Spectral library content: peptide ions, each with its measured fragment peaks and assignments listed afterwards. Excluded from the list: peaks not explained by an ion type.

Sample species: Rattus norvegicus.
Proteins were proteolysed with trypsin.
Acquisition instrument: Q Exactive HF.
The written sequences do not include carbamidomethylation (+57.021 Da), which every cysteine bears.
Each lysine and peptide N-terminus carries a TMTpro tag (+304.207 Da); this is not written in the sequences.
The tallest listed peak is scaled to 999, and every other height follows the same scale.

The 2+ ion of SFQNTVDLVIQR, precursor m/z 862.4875
175.119 / 87 = y1
286.151 / 28 = y2-NH3
303.177 / 22 = y2
305.214 / 30 = tag ion
364.252 / 15 = a1
392.246 / 65 = b1
399.235 / 22 = y3-NH3
416.262 / 27 = y3
511.320 / 14 = a2
515.330 / 21 = y4
539.315 / 32 = b2
628.414 / 374 = y5
639.378 / 12 = a3
667.373 / 48 = b3
726.415 / 10 = y6-NH3
743.441 / 38 = y6
781.416 / 43 = b4
842.509 / 29 = y7
853.480 / 24 = precursor-H2O 2+
882.463 / 34 = b5
943.557 / 35 = y8
981.531 / 36 = b6
1040.575 / 16 = y9-NH3
1057.600 / 55 = y9
1079.536 / 13 = b7-NH3
1096.559 / 157 = b7
1168.633 / 16 = y10-NH3
1185.658 / 42 = y10
1209.643 / 54 = b8
1308.712 / 45 = b9
1332.728 / 75 = y11
1421.795 / 12 = b10
1723.965 / 999 = precursor
Confidence in the match: 99%